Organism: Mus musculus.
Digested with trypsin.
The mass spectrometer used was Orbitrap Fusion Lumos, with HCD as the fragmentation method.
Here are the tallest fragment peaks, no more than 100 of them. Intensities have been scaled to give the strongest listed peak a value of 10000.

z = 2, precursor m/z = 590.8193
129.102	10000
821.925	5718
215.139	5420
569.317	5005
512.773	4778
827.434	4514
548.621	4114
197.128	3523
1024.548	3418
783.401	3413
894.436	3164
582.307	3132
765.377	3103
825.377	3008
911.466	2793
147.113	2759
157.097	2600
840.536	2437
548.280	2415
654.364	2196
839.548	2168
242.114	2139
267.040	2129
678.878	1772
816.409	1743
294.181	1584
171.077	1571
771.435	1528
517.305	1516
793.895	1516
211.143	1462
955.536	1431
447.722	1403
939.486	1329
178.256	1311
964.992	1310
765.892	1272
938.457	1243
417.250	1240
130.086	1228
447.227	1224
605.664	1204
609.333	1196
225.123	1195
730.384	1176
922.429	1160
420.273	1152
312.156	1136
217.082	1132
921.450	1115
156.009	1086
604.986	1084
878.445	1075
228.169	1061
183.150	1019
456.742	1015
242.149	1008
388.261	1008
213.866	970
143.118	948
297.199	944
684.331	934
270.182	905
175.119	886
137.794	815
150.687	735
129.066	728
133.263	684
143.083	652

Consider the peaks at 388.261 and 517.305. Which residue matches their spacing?
Observed 129.044, residue mass 129.043, matched to glutamate (E).

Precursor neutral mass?
1179.624 Da; that is (m/z − 1.00728) times 2.

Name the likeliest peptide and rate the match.
(carb)-ILQEHEQIK
Probability: 0.85
Competing matches: none

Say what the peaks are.
147.113: y1, 388.261: y3, 517.305: y4, 654.364: y5, 783.401: y6, 911.466: y7, 1024.548: y8, 512.773: y8 2+, 157.097: b1, 270.182: b2, 921.450: b7, 130.086: y1-NH3, 765.377: y6-H2O, 894.436: y7-NH3, 447.227: y7-H2O 2+, 447.722: y7-NH3 2+, 129.102: a1, 582.307: parent-NH3 2+

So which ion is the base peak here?
m/z 129.102 represents a1, namely the first residue (I), charge 1+, minus CO.

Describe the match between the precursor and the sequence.
From the calculated m/z, 590.8197, an error of -0.6 ppm follows.

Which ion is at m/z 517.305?
At m/z 517.305: y4, corresponding to the last 4 residues (EQIK), charge 1+.